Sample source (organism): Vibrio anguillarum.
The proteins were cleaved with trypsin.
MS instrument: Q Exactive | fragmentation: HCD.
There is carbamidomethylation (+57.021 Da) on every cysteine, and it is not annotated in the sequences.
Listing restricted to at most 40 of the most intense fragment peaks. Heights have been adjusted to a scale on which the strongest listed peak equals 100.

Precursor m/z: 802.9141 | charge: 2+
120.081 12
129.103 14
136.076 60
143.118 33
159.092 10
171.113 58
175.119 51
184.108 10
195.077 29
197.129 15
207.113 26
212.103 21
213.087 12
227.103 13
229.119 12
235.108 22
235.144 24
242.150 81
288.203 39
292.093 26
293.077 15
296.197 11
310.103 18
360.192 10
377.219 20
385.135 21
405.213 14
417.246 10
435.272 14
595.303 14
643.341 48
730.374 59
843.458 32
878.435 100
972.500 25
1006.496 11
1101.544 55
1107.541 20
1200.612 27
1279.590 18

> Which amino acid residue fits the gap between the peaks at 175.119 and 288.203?
The gap comes to 113.084. The residue that fits is leucine or isoleucine (L/I), residue mass 113.084.

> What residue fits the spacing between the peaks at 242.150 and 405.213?
The match is tyrosine (Y): gap 163.063, residue mass 163.063.

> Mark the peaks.
242.150 → b3
136.076 → imm(Y)
730.374 → y6
171.113 → b2
1101.544 → y9
175.119 → y1
643.341 → y5
288.203 → y2
143.118 → a2
843.458 → y7
1200.612 → y10
207.113 → int AY-CO
972.500 → y8
235.108 → int AY
377.219 → a4
405.213 → b4
227.103 → int PE
229.119 → int VE
417.246 → y3

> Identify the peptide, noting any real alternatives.
1) GLAYVEELSPEEIR 99%
Apparently also in the isolation window: NPDGDTQPWCFIR, 2+, precursor 803.36. Ions: b2 212.103, y3 435.272, y4 595.303, y6 878.435, y7 1006.496, y8 1107.541, y10 1279.590